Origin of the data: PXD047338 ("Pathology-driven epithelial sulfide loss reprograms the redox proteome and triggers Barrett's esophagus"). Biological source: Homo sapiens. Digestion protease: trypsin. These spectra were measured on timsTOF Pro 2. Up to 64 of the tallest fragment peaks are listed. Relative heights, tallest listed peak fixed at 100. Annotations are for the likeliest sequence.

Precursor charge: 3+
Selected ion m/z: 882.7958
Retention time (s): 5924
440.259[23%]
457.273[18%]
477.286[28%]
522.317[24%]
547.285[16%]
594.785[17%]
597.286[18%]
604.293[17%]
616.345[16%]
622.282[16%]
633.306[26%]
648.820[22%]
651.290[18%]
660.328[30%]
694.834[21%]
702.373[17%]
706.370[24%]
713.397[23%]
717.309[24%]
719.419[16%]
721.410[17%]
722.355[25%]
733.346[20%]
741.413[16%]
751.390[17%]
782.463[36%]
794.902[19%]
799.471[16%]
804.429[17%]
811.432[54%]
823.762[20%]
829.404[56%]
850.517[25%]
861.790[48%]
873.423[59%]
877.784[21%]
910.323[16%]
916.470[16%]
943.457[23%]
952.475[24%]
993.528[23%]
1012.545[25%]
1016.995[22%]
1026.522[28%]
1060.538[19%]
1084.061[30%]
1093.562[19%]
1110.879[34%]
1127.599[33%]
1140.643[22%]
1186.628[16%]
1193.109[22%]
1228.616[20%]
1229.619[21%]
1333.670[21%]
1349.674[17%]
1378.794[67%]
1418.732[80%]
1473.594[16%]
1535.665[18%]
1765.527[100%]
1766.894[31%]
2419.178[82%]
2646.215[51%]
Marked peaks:
594.79: b(10)-H2O++
616.35: b(5)
660.33: b(11)++
751.39: b(13)-H2O++
829.40: y(7)
943.46: y(8)
1026.52: b(18)++
1127.60: y(10)
1193.11: b(21)++
1228.62: y(11)
1229.62: y(11) M+1
1418.73: b(12)
2419.18: y(21)
Hits:
* INKLM(ox)NESLM(ox)LVTALNPHIGYDK, 90%
PTMs: oxidation on M5 and oxidation on M10
Chemical formula: C116H192N30O36S2
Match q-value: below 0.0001
Protein: Fumarate hydratase, mitochondrial (FH, P07954)
Residues: 445-467
Organism: Homo sapiens
Residues whose order the peaks leave open: I1-N2, K3-M5, N6-L11, A14-L15, P17-H18, I19-Y21, D22-K23